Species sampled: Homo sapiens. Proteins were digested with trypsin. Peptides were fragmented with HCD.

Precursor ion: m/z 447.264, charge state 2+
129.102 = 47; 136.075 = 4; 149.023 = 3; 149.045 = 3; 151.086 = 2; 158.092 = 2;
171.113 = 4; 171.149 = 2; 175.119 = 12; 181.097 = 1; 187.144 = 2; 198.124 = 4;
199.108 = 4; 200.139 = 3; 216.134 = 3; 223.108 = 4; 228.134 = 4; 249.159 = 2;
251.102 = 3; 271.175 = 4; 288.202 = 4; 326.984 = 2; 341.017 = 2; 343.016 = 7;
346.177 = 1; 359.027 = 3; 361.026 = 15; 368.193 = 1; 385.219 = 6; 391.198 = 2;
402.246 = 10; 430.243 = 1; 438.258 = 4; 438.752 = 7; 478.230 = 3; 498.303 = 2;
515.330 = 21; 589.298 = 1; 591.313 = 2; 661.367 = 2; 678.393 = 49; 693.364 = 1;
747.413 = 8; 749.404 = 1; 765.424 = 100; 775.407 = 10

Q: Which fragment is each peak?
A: 136.08 immonium Y; 158.09 y1-NH3; 175.12 y1; 198.12 b2-H2O; 199.11 b2-NH3; 200.14 internal LN-CO; 216.13 b2; 223.11 internal SY-CO; 228.13 internal LN; 251.10 internal SY; 271.18 y2-NH3; 288.20 y2; 385.22 y3-NH3; 391.20 internal YLN; 402.25 y3; 438.26 precursor-H2O^2; 438.75 precursor-NH3^2; 478.23 internal SYLN; 498.30 y4-NH3; 515.33 y4; 589.30 b5-NH3; 661.37 y5-NH3; 678.39 y5; 747.41 y6-H2O; 765.42 y6

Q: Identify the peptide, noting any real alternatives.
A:
  KSYLNIR (99%)

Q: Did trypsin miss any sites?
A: Missed cleavages: 1; C-terminal to K1.

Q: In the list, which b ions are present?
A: b2.

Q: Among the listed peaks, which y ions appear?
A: y1, y2, y3, y4, y5 and y6.

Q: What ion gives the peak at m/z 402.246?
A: m/z 402.246 is y3: the last 3 residues (NIR), charge 1+.